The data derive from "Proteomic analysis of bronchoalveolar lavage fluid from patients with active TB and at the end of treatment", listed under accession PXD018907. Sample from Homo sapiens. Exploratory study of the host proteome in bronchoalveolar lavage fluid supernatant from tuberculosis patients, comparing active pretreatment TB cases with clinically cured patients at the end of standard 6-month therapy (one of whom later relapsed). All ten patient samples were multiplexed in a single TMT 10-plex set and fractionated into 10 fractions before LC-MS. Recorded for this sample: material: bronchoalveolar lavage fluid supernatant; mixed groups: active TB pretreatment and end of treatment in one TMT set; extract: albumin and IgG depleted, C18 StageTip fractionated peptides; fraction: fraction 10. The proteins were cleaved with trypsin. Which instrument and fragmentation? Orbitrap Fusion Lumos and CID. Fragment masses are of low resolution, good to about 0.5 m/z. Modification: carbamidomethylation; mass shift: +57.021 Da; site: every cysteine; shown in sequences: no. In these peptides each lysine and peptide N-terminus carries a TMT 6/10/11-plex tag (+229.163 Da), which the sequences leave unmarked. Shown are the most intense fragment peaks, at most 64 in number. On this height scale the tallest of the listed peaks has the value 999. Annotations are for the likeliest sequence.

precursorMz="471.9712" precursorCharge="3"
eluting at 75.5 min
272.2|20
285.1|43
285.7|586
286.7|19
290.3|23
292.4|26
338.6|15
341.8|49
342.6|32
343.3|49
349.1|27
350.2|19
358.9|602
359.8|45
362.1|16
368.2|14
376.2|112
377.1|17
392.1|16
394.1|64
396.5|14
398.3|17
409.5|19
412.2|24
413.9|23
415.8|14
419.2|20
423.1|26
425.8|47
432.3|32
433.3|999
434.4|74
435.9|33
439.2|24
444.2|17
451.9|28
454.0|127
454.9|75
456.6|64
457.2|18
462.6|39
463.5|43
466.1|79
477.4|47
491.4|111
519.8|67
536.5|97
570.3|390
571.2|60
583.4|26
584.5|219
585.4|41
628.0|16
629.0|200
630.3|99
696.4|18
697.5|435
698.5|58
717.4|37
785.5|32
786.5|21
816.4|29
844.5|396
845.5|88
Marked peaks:
ion	m/z
y1 +K	376.2
y2 +G	433.3
y3 +H	570.3
y3++	285.7
y4 +F	717.4
y4++	358.9
y7++ +LQL	536.5
b1 +I	343.3
b3 +LQ	584.5
b4 +L	697.5
b5 +F	844.5
b6++ +H	491.4
y1 13C	377.1
y2 13C	434.4
y3 13C	571.2
b3 13C	585.4
b4 13C	698.5
b5 13C	845.5
Sequences that fit:
1. ILQLFHGK: 0.99
Modifications: only the fixed ones | Molecular formula: C62[13C]8H114N14[15N]2O14 | Explained intensity: 71% | Backbone bonds with an ion: 6 of 7 | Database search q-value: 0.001 | Protein's organism: Homo sapiens | Precursor neutral mass: 1412.892 Da | Termini: one end was not made by the enzyme